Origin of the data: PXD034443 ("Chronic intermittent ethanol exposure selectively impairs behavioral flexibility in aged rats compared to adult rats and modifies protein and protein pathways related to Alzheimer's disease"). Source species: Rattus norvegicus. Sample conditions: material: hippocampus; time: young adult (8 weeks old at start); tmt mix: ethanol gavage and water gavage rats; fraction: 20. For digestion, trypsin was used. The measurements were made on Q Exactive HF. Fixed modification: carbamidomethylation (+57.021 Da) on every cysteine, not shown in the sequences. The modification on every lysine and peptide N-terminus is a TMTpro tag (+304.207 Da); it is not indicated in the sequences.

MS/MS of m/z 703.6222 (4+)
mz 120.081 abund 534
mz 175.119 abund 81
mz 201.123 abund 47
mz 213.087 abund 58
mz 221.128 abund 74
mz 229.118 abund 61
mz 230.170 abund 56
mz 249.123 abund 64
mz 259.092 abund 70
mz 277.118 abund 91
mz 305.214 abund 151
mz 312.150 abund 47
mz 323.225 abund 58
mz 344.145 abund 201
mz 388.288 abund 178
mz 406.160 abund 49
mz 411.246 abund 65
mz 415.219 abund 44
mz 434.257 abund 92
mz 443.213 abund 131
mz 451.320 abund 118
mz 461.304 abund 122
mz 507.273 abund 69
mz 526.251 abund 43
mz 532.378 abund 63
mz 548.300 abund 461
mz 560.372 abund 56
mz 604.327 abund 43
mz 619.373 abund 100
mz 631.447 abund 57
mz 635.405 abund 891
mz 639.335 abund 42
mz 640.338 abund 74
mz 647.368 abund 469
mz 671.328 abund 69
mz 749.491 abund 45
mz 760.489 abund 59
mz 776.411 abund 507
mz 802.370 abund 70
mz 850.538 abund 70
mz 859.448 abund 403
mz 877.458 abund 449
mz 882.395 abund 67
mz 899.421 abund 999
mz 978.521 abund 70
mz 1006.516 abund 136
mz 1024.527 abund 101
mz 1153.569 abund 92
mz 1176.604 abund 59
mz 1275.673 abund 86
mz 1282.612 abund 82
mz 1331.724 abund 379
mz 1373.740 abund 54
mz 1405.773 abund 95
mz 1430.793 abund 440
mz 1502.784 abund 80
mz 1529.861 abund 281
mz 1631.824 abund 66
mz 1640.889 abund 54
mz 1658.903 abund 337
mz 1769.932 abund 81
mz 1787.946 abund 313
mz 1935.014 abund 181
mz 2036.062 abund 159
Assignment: ENVETFEEVVKPMMEHVR
Probability: 99%
Not ruled out: none
PTMs: only the fixed ones; Theoretical neutral mass: 2810.4592 Da; Backbone bonds with an ion: 15 of 17; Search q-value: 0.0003; Source protein: Hamartin (Tsc1, Q9Z136); Species: Rattus norvegicus; Precursor neutral mass: 2810.460 Da; Order not shown by the fragments: M14-E15, H16-V17
Labelled peaks:
| m/z | ion |
|---|---|
| 175.119 | y1 +R |
| 411.246 | y3 +HV |
| 671.328 | y5 +ME |
| 802.370 | y6 +M |
| 899.421 | y7 +P |
| 1331.724 | y8 +K |
| 1430.793 | y9 +V |
| 1529.861 | y10 +V |
| 1658.903 | y11 +E |
| 1787.946 | y12 +E |
| 1935.014 | y13 +F |
| 2036.062 | y14 +T |
| 434.257 | b1 +E |
| 548.300 | b2 +N |
| 647.368 | b3 +V |
| 776.411 | b4 +E |
| 877.458 | b5 +T |
| 1024.527 | b6 +F |
| 1153.569 | b7 +E |
| 1282.612 | b8 +E |
| 882.395 | y7-NH3 |
| 1640.889 | y11-H2O |
| 1769.932 | y12-H2O |
| 859.448 | b5-H2O |
| 1006.516 | b6-H2O |
| 619.373 | a3 |
| 201.123 | internal VE-CO |
| 221.128 | internal TF-CO |
| 229.118 | internal VE |
| 249.123 | internal TF |
| 259.092 | internal EE |
| 277.118 | internal FE |
| 406.160 | internal FEE |
| 532.378 | internal VK |
| 631.447 | internal VVK |
| 760.489 | internal EVVK |
| 120.081 | imm(F) |
| 305.214 | tag ion |